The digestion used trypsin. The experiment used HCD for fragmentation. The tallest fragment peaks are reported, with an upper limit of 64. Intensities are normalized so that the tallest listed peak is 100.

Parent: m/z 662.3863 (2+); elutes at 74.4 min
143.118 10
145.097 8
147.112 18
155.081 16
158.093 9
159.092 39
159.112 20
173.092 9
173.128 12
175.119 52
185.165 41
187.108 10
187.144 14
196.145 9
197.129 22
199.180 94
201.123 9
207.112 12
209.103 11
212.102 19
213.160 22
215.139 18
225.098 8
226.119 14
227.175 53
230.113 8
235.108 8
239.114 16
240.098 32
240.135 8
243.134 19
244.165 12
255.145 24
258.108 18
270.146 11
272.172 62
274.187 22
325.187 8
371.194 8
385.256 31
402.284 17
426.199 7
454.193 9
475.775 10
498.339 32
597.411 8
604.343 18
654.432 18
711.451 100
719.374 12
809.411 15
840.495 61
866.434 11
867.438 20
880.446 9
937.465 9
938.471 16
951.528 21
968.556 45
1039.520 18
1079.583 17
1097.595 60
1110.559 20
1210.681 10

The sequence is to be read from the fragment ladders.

The 2+ precursor at m/z 662.3863 corresponds to a neutral mass of 1322.758 Da.

y ladder, read from the C-terminal end, beginning with water plus a proton (19.018):
y1 175.119: +156.101 = R
y2 272.172: +97.053 = P
y3 385.256: +113.084 = L/I
y4 498.339: +113.083 = L/I
y5 597.411: +99.072 = V
y6 654.432: +57.021 = G
y7 711.451: +57.019 = G
y8 840.495: +129.044 = E
y9 968.556: +128.061 = Q
y10 1097.595: +129.039 = E
y11 1210.681: +113.086 = L/I
Difference between MH+ and the last y ion: 113.08 = L/I

Peptide: ILEQEGGVLLPR | calculated mass: 1322.756 Da. Caveat: nothing in these steps tells L from I.

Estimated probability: 99%
Fragment annotation:
mz,ion
158.093,y1-NH3
175.119,y1
185.165,int VL-CO
199.180,a2
213.160,int VL
215.139,int LE-CO
227.175,b2
230.113,int EQ-CO
240.098,int EQ-H2O
243.134,int LE
255.145,y2-NH3
258.108,int EQ
272.172,y2
371.194,int LEQ
385.256,y3
475.775,y9-H2O 2+
498.339,y4
597.411,y5
654.432,y6
711.451,y7
809.411,b8-NH3
840.495,y8
951.528,y9-NH3
968.556,y9
1079.583,y10-H2O
1097.595,y10
1210.681,y11